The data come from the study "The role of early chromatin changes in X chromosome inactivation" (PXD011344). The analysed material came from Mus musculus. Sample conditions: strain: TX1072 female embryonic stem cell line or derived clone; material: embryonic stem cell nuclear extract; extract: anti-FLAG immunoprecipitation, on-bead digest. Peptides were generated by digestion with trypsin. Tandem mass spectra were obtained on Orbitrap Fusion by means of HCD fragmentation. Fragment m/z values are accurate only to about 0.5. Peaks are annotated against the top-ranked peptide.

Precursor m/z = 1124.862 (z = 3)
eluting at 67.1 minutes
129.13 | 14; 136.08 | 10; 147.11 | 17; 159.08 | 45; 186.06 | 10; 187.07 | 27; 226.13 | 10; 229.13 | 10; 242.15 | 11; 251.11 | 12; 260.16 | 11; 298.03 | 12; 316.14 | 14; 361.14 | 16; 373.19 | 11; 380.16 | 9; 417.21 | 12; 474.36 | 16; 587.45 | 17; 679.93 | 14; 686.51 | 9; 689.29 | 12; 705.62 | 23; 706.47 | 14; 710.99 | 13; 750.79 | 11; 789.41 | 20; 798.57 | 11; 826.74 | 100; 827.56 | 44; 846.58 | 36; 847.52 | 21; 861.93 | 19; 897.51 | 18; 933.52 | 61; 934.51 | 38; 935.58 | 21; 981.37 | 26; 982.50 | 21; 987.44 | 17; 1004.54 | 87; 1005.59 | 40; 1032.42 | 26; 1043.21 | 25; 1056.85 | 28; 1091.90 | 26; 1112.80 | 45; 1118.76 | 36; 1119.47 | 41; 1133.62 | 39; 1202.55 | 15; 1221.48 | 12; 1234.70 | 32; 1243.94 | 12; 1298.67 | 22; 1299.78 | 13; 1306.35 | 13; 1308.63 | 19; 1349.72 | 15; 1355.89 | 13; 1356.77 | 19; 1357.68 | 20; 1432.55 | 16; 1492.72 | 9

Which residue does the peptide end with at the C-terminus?
K, that is, lysine.

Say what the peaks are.
y1 +K: 147.11
y2 +L: 260.16
y3 +L: 373.19
y4 +T: 474.36
y5 +L: 587.45
y7 +SD: 789.41
y8 +G: 846.58
y9 +S: 933.52
y10 +A: 1004.54
y11 +E: 1133.62
y12 +T: 1234.70
y15 +GSN: 1492.72
y17++ +ET: 861.93
b2 +SV: 187.07
b3 +E: 316.14
b4 +T: 417.21
y1-H2O: 129.13
y2-H2O: 242.15
a2: 159.08
precursor-H2O+++: 1118.76
y8 isotope: 847.52
y9 isotope: 934.51
y10 isotope: 1005.59

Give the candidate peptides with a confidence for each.
SVETCDRSVGVEVSVCETGSNTEASGSDLTLLK
Match probability: 0.99
Runners-up: -

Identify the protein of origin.
KN motif and ankyrin repeat domains 1 (Kank1, E9Q238), residues 590 to 622.

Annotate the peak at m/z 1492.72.
m/z 1492.72 represents y15, namely the last 15 residues (GSNTEASGSDLTLLK), charge 1+.

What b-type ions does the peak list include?
b2, b3 and b4.

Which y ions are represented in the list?
y1, y2, y3, y4, y5, y7, y8, y9, y10, y11, y12, y15 and y17.